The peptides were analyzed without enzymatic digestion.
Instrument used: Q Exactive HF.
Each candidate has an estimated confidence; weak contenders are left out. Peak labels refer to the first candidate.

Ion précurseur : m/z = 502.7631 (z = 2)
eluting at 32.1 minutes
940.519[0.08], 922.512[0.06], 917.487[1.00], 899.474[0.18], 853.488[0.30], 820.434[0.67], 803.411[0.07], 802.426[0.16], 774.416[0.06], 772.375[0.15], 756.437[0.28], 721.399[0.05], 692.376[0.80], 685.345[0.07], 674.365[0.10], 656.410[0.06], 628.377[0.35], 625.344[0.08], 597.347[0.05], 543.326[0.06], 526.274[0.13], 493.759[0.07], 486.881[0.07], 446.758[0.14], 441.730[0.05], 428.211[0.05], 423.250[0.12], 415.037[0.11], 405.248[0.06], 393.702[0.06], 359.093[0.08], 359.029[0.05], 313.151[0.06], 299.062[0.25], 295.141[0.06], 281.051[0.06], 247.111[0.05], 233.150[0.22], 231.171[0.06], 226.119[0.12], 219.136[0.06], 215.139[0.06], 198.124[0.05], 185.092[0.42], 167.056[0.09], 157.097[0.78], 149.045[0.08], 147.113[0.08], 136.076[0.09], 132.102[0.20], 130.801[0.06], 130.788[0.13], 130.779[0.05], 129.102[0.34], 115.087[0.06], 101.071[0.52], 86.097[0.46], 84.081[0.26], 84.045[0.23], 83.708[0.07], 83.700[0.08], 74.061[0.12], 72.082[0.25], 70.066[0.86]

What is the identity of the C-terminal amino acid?
L/I (leucine or isoleucine).

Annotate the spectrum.
P immonium 70.066 | V immonium 72.082 | T immonium 74.061 | Q-NH3 immonium 84.045 | L/I immonium 86.097 | Q immonium 101.071 | y1+ 132.102 | a2+ 157.097 | b2+ 185.092 | int PQ-CO 198.124 | y2-H2O+ 215.139 | int PQ 226.119 | y2+ 233.150 | int VM(+15.99) 247.111 | b3-H2O+ 295.141 | b3+ 313.151 | b8-H2O++ 428.211 | p-H2O++ 493.759 | b5+ 526.274 | a6+ 597.347 | b6+ 625.344 | y6-CH4SO+ 628.377 | y6-H2O+ 674.365 | int PQGRVM(+15.99) 685.345 | y6+ 692.376 | y7-CH4SO+ 756.437 | b7+ 772.375 | y7-H2O+ 802.426 | y7-NH3+ 803.411 | y7+ 820.434 | y8-CH4SO+ 853.488 | y8-H2O+ 899.474 | y8+ 917.487

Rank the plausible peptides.
SPQGRVM(+15.99)TI
P(correct): 0.99